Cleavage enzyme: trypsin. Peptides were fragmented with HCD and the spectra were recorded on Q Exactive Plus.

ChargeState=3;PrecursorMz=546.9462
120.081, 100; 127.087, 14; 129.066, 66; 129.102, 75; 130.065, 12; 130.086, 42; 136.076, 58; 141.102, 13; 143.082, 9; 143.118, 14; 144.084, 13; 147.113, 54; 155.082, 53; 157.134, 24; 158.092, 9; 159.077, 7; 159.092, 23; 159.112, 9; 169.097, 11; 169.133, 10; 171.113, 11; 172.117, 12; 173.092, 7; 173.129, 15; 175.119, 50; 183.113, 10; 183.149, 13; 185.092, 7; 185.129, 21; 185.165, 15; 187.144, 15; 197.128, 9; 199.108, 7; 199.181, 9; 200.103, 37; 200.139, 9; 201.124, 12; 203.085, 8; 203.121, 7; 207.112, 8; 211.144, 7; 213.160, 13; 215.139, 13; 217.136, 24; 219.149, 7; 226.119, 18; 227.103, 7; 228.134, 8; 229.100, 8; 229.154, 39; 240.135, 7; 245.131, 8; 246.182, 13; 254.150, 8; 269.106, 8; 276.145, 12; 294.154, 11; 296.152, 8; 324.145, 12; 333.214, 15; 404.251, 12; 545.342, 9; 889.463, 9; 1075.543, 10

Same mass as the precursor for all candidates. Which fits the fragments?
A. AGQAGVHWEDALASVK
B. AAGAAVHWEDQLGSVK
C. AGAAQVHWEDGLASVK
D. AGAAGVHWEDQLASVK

The answer is D. Matched b and y ions: 5 for A, 5 for B, 6 for C and 8 for D.

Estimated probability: 0.99
Fragment matches: {"b2": 129.066, "y1-H2O": 129.102, "y1-NH3": 130.086, "y1": 147.113, "immonium W": 159.092, "b3": 200.103, "int. AGV": 228.134, "y2-NH3": 229.154, "y2": 246.182, "int. GVH": 294.154, "y3": 333.214, "y4": 404.251, "y8": 889.463, "y9": 1075.543}